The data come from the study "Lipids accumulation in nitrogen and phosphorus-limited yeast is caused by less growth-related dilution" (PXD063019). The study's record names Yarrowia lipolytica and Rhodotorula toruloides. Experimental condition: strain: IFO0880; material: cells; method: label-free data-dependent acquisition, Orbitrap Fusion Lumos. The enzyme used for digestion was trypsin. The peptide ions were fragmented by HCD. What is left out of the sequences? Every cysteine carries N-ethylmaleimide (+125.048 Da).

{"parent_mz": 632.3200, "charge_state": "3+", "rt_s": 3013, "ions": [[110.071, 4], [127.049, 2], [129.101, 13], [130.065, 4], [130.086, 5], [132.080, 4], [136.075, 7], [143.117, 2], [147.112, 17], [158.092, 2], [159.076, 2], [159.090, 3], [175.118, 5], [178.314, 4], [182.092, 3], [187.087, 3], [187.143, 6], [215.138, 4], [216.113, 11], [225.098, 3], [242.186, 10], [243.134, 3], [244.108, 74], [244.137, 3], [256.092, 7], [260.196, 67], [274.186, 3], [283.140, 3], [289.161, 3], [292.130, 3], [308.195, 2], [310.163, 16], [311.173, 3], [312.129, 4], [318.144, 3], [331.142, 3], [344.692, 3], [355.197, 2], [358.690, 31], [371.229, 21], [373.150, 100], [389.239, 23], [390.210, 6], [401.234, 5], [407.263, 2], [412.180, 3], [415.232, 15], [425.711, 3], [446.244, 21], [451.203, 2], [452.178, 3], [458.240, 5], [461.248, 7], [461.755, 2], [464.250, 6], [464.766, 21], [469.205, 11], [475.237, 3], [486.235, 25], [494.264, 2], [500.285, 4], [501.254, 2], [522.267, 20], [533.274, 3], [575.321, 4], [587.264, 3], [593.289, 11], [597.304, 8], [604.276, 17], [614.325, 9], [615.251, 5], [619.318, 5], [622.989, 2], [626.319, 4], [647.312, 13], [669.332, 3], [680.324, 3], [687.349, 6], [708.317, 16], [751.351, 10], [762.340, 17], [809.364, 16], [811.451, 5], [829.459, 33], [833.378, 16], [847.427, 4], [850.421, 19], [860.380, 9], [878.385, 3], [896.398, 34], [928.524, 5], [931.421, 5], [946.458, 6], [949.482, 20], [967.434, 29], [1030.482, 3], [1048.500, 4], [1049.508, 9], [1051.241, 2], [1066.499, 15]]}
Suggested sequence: SHSPLPPIVASTDESTTR (prob. 99%)
Calculated monoisotopic mass: 1893.9432 Da
Precursor error: -2.7 ppm
Intensity explained: 33%
Bond coverage: 13 of 17
Organism: Rhodotorula toruloides
Precursor neutral mass: 1893.938 Da
Assignments: y1 175.118, y4 464.250, y5 593.289, y6 708.317, y7 809.364, y8 896.398, y9 967.434, y10 1066.499, y13(2+) 687.349, b2 225.098, b3 312.129, b5 522.267, b6 619.318, b6(2+) 310.163, b7(2+) 358.690, b8 829.459, b8(2+) 415.232, b9 928.524, b9(2+) 464.766, b10(2+) 500.285, y1-NH3 158.092, y8-H2O 878.385, y10-H2O 1048.500, b8-H2O 811.451, prec-H2O(3+) 626.319, int PLP 308.195, int IVAS 371.229, int PPIV 407.263, imm(H) 110.071